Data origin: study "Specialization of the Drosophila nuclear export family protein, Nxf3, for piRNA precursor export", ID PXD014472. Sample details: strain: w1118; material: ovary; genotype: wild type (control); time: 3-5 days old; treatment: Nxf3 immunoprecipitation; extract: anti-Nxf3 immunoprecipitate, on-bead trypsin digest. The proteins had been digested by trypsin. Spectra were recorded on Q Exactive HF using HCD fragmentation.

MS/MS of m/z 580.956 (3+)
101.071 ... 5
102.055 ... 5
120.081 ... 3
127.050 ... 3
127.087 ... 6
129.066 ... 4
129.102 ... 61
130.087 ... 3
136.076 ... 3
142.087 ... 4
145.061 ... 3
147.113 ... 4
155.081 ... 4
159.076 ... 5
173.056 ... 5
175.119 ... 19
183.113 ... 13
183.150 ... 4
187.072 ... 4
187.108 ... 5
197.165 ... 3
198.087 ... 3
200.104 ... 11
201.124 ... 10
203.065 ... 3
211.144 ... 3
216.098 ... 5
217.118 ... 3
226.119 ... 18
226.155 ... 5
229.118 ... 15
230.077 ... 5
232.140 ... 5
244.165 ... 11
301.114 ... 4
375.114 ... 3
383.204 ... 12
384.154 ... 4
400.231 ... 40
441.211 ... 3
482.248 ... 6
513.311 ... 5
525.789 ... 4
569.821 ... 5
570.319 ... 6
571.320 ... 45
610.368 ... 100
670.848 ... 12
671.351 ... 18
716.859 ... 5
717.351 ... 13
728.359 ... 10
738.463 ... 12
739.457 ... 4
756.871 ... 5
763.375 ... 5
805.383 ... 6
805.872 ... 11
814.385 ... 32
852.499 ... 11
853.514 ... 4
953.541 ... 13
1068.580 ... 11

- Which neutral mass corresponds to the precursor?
  Neutral mass = 3 × (m/z − 1.00728) = 1739.846 Da.

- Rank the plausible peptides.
  1. LN(deam)GDSNAN(deam)TNKPLPQR, 0.85
2. LN(deam)GDSN(deam)ANTNKPLPQR, 0.15

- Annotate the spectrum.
  y5 (610.368) | y3 (400.231) | y15 2+ (814.385) | y1 (175.119) | y12 2+ M+1 (671.351) | PQ internal (226.119) | b2 (229.118) | y8 (953.541) | y3-NH3 (383.204) | y6 (738.463) | y12 2+ (670.848) | y15-NH3 2+ (805.872) | y9 (1068.580) | y7 (852.499) | y13 2+ (728.359) | a2 (201.124) | y15-H2O 2+ (805.383) | y10 2+ (570.319) | N(deam)G internal (173.056) | y4 (513.311) | imm. Q (101.071) | y14 2+ (756.871) | AN(deam)-CO internal (159.076) | KP internal (226.155) | TN internal (216.098) | y9-H2O 2+ (525.789) | PL-CO internal (183.150) | AN(deam) internal (187.072) | NAN(deam) internal (301.114) | N(deam)G-CO internal (145.061) | N(deam)GDS internal (375.114) | DS internal (203.065) | PL internal (211.144) | TN-H2O internal (198.087)

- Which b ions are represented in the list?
  b2.